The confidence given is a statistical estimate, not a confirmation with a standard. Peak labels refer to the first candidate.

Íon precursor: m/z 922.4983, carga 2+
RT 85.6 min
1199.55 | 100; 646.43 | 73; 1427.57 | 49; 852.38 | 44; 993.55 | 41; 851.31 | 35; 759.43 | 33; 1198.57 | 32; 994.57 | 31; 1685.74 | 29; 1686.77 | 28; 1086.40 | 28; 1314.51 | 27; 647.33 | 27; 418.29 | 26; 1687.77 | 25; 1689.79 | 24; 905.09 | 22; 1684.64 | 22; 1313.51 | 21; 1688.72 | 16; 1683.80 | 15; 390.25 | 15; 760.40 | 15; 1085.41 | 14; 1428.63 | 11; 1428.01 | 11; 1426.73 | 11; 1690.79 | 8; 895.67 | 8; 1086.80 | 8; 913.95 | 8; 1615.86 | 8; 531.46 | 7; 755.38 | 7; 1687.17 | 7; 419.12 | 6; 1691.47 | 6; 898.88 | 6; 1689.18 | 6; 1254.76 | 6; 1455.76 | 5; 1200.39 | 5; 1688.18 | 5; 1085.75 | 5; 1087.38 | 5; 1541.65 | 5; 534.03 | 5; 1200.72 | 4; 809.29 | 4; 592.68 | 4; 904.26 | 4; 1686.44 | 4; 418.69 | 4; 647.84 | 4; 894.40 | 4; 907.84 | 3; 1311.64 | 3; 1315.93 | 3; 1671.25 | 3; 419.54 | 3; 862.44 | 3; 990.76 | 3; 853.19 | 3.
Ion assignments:
ion	m/z
b3	646.43
b6	993.55
y9	851.31
b4	759.43
y12	1198.57
b6 isotope	994.57
b3 isotope	647.33
b1	418.29
y13	1313.51
y4 or a1	390.25
b4 isotope	760.40
y11	1085.41
y14	1426.73
b2	531.46
b12	1541.65
a5	894.40
Proposed sequence: (+304.21)-LLDLYAPYGSGSGAR
Estimated confidence: 99%
Mods: a TMTpro tag on the N-terminus | Chemical formula: C77[13C]7H131N19[15N]2O25 | Precursor mass error: +1.1 ppm | Protein: cAMP-binding proteins-catabolite gene activator and regulatory subunit of cAMP-dependent protein kinase (KY5_7547, A0A291QM98) | Location: 139-153

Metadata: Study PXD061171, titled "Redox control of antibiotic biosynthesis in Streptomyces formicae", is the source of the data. The sample under study is from Streptomyces formicae. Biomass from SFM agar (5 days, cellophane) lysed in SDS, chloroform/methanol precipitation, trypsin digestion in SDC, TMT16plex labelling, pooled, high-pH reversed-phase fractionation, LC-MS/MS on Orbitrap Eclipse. The sample: material: whole-cell biomass; medium: SFM agar; time: 5 days growth. The sample was digested using trypsin. Fragmentation was carried out by CID, with Orbitrap Eclipse as the instrument. MS2 resolution: low (0.5 m/z tolerance).